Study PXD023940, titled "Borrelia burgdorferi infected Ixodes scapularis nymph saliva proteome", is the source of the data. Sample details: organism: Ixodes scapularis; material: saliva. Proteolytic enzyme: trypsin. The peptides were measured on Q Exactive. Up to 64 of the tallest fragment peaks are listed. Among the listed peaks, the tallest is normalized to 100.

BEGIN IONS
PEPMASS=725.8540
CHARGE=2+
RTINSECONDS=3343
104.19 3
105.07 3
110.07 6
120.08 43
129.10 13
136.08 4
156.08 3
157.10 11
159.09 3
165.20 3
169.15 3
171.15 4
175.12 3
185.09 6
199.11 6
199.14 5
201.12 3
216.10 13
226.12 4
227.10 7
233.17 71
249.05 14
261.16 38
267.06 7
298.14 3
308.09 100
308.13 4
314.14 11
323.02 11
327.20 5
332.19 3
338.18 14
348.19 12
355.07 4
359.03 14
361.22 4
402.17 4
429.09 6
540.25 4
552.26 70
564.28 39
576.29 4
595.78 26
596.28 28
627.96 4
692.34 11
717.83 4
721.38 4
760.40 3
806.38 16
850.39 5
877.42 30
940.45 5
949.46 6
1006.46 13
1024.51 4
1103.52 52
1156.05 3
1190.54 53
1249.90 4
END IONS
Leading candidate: FISPEANQPEYR
ID confidence: 99%
Modifications: none
Calculated mass: 1449.6888 Da
Mass error: +3.2 ppm
Bond coverage: 9 of 11
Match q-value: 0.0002
Protein match: Hemelipoglycoprotein, putative (IscW_ISCW014675, B7QIL0)
Annotated peaks: 175.12 = y1 | 338.18 = y2 | 564.28 = y4 | 692.34 = y5 | 806.38 = y6 | 877.42 = y7 | 1006.46 = y8 | 1103.52 = y9 | 552.26 = y9^2 | 1190.54 = y10 | 595.78 = y10^2 | 261.16 = b2 | 348.19 = b3 | 233.17 = a2 | 157.10 = int. SP-CO | 185.09 = int. SP | 199.11 = int. PE-CO | 201.12 = int. IS | 227.10 = int. PE | 298.14 = int. PEA | 314.14 = int. SPE | 540.25 = int. PEANQ | 120.08 = imm F | 136.08 = imm Y | 596.28 = y10^2 iso1